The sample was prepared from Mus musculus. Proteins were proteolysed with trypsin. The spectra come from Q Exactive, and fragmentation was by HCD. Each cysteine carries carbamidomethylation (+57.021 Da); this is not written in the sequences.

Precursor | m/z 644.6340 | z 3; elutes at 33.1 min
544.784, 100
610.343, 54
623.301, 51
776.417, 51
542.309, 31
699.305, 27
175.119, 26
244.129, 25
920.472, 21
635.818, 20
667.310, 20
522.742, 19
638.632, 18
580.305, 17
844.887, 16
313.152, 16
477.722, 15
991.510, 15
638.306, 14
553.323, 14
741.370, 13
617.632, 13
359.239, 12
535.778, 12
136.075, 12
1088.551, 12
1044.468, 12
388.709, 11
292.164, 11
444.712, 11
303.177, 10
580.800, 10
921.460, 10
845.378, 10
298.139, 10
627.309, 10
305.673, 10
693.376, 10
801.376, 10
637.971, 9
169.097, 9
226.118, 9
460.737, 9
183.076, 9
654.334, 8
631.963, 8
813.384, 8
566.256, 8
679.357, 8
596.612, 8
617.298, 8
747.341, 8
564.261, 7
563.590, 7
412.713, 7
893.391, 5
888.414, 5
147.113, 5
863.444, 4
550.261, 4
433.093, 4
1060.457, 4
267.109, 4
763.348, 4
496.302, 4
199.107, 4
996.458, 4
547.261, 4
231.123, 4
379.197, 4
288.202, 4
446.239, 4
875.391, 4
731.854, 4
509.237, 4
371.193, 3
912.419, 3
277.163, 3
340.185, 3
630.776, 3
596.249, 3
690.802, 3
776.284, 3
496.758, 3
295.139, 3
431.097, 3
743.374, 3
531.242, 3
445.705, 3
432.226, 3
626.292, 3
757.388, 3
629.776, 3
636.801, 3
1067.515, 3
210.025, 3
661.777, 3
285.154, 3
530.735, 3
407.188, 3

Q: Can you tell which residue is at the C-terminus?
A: Arginine [R].

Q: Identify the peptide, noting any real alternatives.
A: SGVYKHEAGDM(ox)MGGHAIR
Chance of being right: 95%

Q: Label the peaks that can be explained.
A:
m/z 175.119: y1
m/z 288.202: y2
m/z 359.239: y3
m/z 496.302: y4
m/z 553.323: y5
m/z 277.163: y5^2+
m/z 610.343: y6
m/z 305.673: y6^2+
m/z 741.370: y7
m/z 371.193: y7^2+
m/z 888.414: y8
m/z 444.712: y8^2+
m/z 1060.457: y10
m/z 530.735: y10^2+
m/z 566.256: y11^2+
m/z 630.776: y12^2+
m/z 699.305: y13^2+
m/z 763.348: y14^2+
m/z 844.887: y15^2+
m/z 563.590: y15^3+
m/z 596.612: y16^3+
m/z 244.129: b3
m/z 407.188: b4
m/z 801.376: b7
m/z 1044.468: b10
m/z 522.742: b10^2+
m/z 596.249: b11^2+
m/z 661.777: b12^2+
m/z 412.713: y8-CH4SO^2+
m/z 667.310: y13-CH4SO^2+
m/z 690.802: y13-NH3^2+
m/z 226.118: b3-H2O
m/z 654.334: b6-H2O
m/z 912.419: b9-NH3
m/z 379.197: a4
m/z 623.301: prec-CH4SO^3+
m/z 638.632: prec-H2O^3+
m/z 136.075: imm. Y
m/z 531.242: y10^2+ isotope